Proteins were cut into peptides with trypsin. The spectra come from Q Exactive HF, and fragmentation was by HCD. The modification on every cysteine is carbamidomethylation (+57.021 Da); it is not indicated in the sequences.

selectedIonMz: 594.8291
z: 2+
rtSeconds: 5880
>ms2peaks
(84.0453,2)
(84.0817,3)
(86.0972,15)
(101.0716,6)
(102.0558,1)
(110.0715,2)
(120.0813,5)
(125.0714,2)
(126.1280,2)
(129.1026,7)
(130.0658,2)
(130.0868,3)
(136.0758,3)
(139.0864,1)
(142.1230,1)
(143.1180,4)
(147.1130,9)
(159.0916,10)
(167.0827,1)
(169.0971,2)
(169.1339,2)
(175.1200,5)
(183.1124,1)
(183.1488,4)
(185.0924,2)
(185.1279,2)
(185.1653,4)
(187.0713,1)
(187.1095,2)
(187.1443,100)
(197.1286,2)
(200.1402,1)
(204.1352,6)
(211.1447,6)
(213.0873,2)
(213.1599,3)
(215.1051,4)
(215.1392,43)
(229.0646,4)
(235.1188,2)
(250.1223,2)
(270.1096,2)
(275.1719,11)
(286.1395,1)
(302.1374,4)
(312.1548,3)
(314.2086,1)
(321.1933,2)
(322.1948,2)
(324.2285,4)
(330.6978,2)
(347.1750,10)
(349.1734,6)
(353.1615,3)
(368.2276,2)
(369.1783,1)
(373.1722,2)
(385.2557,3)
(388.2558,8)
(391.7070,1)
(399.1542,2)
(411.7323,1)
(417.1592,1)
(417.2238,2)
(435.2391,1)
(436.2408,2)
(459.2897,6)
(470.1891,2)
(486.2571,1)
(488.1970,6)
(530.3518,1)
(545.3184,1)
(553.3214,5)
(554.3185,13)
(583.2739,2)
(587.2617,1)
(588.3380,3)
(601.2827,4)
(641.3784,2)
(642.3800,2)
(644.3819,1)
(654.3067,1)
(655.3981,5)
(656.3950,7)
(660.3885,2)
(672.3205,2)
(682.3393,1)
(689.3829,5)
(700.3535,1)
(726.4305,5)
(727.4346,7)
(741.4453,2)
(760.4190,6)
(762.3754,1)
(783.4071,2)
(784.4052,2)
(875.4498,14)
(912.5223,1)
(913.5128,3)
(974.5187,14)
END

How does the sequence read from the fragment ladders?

The precursor m/z of 594.8291 at charge 2+ translates to a neutral mass of 1187.644 Da.

The y series goes from the C-terminus, and its starting value is water plus a proton (19.018):
y1 147.1130: +128.0952 = K
y2 204.1352: +57.0222 = G
y3 275.1719: +71.0367 = A
y4 388.2558: +113.0839 = L/I
y5 459.2897: +71.0339 = A
y6 588.3380: +129.0483 = E
y7 689.3829: +101.0449 = T
y8 760.4190: +71.0361 = A
y9 875.4498: +115.0308 = D
y10 974.5187: +99.0689 = V
Subtracting the last y ion from MH+: 214.13 = maybe L/I + T; order not shown

b series, reading in from the N-terminus, initial value a proton (1.007):
b2 215.1392: +214.1319 = maybe L/I + T; order not shown
b3 314.2086: +99.0694 = V

From these steps alone: (214.1319 Da)VDATEALAGK. Leu and Ile weigh the same, so both are written L.

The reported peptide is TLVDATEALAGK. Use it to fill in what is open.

214.1319: TL, 214.132 by calculation
Its calculated mass is 1187.640 Da, and the precursor gives 1187.644.

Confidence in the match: confident
Peak identities: 147.1130 y1, 204.1352 y2, 275.1719 y3, 388.2558 y4, 459.2897 y5, 588.3380 y6, 689.3829 y7, 760.4190 y8, 875.4498 y9, 974.5187 y10, 215.1392 b2, 314.2086 b3, 129.1026 y1-H2O, 130.0868 y1-NH3, 187.1095 y2-NH3, 197.1286 b2-H2O, 187.1443 a2, 185.1279 internal AL, 185.1653 internal LV-CO, 187.0713 internal DA, 213.1599 internal LV, 215.1051 internal VD, 286.1395 internal VDA, 302.1374 internal ATE, 373.1722 internal ATEA, 417.1592 internal DATE, 84.0453 imm. E-H2O, 84.0817 imm. K-NH3, 86.0972 imm. L/I, 102.0558 imm. E